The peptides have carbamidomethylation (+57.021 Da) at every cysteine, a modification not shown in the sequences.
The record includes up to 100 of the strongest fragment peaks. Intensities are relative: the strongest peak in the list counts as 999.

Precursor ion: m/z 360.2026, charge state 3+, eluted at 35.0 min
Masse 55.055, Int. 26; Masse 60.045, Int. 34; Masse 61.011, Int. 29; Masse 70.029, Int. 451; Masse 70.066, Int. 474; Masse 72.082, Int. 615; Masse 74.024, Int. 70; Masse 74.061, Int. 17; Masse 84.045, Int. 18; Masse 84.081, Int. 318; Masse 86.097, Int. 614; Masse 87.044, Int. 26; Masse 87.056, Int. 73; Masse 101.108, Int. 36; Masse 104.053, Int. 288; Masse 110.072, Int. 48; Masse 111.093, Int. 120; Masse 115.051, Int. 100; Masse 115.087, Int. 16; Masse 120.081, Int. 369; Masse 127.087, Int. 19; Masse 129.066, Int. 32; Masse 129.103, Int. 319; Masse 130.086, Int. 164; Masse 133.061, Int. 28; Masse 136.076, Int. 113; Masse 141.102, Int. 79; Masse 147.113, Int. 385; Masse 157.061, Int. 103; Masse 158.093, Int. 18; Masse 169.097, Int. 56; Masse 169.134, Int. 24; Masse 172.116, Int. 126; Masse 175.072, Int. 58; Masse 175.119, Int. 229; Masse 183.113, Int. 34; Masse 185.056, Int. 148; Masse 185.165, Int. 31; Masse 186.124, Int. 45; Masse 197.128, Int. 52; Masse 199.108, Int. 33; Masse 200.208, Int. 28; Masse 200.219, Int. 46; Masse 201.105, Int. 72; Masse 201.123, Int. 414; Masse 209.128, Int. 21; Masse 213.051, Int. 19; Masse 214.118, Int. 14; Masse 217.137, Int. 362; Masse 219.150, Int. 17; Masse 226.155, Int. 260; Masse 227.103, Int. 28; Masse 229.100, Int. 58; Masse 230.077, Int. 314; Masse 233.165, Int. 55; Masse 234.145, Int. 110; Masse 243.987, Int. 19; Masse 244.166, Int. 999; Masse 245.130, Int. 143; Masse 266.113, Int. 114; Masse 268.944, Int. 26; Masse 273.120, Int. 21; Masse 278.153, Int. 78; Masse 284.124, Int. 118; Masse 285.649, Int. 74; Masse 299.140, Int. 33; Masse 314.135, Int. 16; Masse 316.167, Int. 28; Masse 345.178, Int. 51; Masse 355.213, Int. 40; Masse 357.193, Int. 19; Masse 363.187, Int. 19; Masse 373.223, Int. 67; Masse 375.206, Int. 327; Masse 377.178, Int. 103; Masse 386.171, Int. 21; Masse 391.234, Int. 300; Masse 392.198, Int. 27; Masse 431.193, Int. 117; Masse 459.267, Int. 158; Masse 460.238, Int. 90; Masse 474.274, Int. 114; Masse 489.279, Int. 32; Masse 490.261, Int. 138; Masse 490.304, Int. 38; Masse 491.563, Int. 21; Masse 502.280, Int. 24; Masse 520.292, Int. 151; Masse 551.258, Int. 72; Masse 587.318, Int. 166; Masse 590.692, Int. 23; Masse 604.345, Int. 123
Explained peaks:
147.113: y1 +K
74.061: y1^2+
234.145: y2 +S
363.187: y3 +E
460.238: y4 +P
226.155: b2 +KP
373.223: b3 +F
520.292: b4 +F
129.103: y1-H2O
130.086: y1-NH3
345.178: y3-H2O
209.128: b2-NH3
355.213: b3-H2O
502.280: b4-H2O
101.108: a1
314.135: PES internal
392.198: PFF internal
60.045: immonium S
70.066: immonium P
72.082: immonium V
84.045: immonium E-H2O
84.081: immonium K-NH3
120.081: immonium F
First choice: KPFFVPESK
Posterior probability: 99%
PTMs: none | Elemental formula: C53H79N11O13 | Backbone bonds with an ion: 7 of 8

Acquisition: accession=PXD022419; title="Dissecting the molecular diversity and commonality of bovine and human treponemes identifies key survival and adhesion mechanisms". Experimental condition: organism: Treponema phagedenis; material: cell pellet. Protease used: trypsin. Source instrument: Q Exactive.